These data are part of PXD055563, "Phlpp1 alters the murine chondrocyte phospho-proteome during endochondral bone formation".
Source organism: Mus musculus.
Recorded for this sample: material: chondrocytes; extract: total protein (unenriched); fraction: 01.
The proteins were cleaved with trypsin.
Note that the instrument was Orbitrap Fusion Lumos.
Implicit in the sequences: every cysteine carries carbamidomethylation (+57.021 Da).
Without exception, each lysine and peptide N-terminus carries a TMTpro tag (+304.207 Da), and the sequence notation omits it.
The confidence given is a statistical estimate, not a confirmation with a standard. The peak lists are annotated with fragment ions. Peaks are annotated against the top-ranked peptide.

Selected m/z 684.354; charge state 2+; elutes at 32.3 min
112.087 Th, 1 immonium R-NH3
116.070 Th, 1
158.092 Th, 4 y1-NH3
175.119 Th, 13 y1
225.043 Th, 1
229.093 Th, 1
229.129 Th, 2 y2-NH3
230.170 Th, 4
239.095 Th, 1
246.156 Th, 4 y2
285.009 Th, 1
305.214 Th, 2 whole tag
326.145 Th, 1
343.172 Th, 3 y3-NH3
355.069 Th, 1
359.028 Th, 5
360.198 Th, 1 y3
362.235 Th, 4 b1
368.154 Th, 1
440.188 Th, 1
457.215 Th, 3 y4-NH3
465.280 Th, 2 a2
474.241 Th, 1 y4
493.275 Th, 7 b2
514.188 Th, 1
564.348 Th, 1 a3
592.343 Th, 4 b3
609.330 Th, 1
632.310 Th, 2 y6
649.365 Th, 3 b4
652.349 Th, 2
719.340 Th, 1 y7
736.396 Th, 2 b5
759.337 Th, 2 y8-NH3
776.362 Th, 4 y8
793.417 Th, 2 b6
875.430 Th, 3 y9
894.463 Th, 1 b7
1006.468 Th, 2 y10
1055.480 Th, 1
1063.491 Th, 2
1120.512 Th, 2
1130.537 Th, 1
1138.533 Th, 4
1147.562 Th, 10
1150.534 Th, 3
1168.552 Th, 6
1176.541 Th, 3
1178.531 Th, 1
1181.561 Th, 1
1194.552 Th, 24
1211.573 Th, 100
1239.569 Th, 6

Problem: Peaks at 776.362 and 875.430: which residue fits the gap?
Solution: The difference is 99.068, which corresponds to valine (V), residue mass 99.068.

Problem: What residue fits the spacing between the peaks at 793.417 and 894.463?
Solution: It works out to 101.046, which fits threonine (T) (residue mass 101.048).

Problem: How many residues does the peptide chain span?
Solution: It has 11 residues.

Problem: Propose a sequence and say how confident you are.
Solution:
1. GMVGSGTNNAR (confident, 99%)

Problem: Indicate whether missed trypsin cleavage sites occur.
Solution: No.

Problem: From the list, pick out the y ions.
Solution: y1, y2, y3, y4, y6, y7, y8, y9 and y10.

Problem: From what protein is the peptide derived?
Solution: 26S proteasome non-ATPase regulatory subunit 2 (Psmd2, Q8VDM4), residues 730 to 740.